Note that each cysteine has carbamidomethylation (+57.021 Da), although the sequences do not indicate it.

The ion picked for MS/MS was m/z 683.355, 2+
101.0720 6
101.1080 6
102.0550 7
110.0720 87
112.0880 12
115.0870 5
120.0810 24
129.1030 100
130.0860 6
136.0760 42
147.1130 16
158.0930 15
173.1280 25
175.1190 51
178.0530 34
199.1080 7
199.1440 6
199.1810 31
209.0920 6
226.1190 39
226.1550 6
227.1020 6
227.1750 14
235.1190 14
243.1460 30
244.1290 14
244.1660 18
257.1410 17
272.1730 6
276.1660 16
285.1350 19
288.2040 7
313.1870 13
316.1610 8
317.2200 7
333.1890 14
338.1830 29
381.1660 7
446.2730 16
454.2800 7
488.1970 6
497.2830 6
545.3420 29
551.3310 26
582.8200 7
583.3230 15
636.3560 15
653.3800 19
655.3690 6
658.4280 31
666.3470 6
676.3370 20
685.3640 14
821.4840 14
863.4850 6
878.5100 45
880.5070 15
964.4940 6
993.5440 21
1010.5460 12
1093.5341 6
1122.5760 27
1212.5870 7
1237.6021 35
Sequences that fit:
  KDEDGYIVITGR | 98%
Chemical formula: C59H96N16O21 | Share of listed intensity explained: 37% | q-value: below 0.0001 | Protein: Peroxisomal-coenzyme A synthetase (NCU08935, Q7S7F6) | Measured neutral mass: 1364.695 Da | Order not fixed by the main ion series: T10-G11
Ion assignments: {"y1+": 175.1190, "y8+": 878.5100, "Y immonium": 136.0760, "b2-H2O+": 226.1190, "y11+": 1237.6021, "y6+": 658.4280, "y5+": 545.3420, "y10+": 1122.5760, "y9+": 993.5440, "y4+": 446.2730, "y1-NH3+": 158.0930, "b2+": 244.1290, "y7+": 821.4840, "y3+": 333.1890, "R-NH3 immonium": 112.0880, "y3-NH3+": 316.1610, "E immonium": 102.0550, "b4+": 488.1970, "a1+": 101.1080, "b2-NH3+": 227.1020}

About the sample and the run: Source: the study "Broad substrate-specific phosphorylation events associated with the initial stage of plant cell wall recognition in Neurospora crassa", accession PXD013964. Source organism: Neurospora crassa. Conditions of this sample: strain: FGSC 2489; genotype: wild type; medium: Vogel's salts, pre-grown on 2% sucrose; treatment: cellobiose; dose: 0.5%; time: 2 minute. Digestion: trypsin. Instrument | Q Exactive.